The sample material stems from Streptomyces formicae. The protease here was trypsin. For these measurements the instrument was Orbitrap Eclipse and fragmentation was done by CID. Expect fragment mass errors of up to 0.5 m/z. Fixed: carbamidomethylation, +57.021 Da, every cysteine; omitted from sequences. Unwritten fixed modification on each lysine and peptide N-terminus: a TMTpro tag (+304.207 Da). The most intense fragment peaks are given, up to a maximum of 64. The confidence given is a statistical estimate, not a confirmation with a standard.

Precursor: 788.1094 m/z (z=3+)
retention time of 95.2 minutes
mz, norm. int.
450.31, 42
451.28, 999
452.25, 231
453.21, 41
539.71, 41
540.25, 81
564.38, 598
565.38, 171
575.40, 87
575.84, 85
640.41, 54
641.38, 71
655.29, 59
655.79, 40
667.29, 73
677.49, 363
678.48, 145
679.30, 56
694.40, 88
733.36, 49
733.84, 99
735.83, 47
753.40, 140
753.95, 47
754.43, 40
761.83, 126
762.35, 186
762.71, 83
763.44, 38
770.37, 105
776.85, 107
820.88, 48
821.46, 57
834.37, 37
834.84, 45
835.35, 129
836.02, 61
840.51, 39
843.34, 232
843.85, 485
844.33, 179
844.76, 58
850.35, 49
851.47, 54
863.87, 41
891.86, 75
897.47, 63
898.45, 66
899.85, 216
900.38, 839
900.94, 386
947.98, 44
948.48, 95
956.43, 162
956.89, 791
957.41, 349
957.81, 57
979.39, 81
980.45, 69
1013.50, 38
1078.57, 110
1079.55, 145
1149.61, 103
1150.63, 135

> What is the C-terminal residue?
The residue is lysine (K).

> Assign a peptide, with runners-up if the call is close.
EAFVVEVASNDGYLLK (99%)

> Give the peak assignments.
y1: 451.28
y1 isotope: 452.25
y2: 564.38
y2 isotope: 565.38
b8^2: 575.40
y3: 677.49
y3 isotope: 678.48
b11^2: 733.84
b12^2: 762.35
b13-18^2: 834.37
y4: 840.51
b13^2: 843.85
y5: 897.47
b14^2: 900.38
b15^2: 956.89
b6: 979.39
b7: 1078.57
b8: 1149.61

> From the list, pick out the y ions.
y1, y2, y3, y4 and y5.

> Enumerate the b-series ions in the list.
b6, b7, b8, b11, b12, b13, b14 and b15.

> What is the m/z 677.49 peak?
That peak, m/z 677.49, is y3: the last 3 residues (LLK), charge 1+.

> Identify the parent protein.
Methyltransferase, putative (KY5_0156c, A0A291Q106), residues 101 to 116.